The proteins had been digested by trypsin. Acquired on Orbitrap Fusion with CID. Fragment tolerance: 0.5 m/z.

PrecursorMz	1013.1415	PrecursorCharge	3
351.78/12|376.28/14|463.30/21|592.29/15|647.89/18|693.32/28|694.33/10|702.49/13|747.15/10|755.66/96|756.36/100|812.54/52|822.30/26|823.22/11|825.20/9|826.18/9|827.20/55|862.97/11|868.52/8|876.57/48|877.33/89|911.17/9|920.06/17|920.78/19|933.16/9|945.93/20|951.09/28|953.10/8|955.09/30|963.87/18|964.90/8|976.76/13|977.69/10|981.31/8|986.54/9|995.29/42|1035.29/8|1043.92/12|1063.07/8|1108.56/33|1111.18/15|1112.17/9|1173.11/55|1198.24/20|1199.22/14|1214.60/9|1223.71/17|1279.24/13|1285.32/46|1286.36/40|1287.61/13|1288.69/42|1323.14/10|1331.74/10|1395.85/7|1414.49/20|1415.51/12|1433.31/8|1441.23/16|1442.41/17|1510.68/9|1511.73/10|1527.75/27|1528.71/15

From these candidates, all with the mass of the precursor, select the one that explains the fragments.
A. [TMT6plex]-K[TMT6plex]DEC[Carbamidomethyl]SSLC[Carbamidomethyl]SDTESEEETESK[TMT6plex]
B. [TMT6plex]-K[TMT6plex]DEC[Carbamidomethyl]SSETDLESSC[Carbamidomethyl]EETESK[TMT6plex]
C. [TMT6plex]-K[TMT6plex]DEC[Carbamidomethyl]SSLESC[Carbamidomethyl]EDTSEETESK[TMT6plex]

B

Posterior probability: 99%
Assigned peaks: {"351.78": "b2(2+)", "376.28": "y1", "463.30": "y2", "592.29": "y3", "647.89": "b7(2+)", "693.32": "y4", "694.33": "y4 isotope", "702.49": "b2", "812.54": "b10(2+)", "822.30": "y5", "823.22": "y5 isotope", "877.33": "b11(2+)", "920.78": "b12(2+)", "955.09": "b13-H2O(2+)", "963.87": "b13(2+)", "1043.92": "b14(2+)", "1108.56": "b15(2+)", "1111.18": "y7", "1112.17": "y7 isotope", "1173.11": "b16(2+)", "1198.24": "y8", "1199.22": "y8 isotope", "1214.60": "b17-H2O(2+)", "1223.71": "b17(2+)", "1285.32": "y9", "1286.36": "y9 isotope", "1331.74": "b19(2+)", "1395.85": "b8", "1414.49": "y10", "1415.51": "y10 isotope", "1510.68": "b9", "1511.73": "b9 isotope", "1527.75": "y11", "1528.71": "y11 isotope"}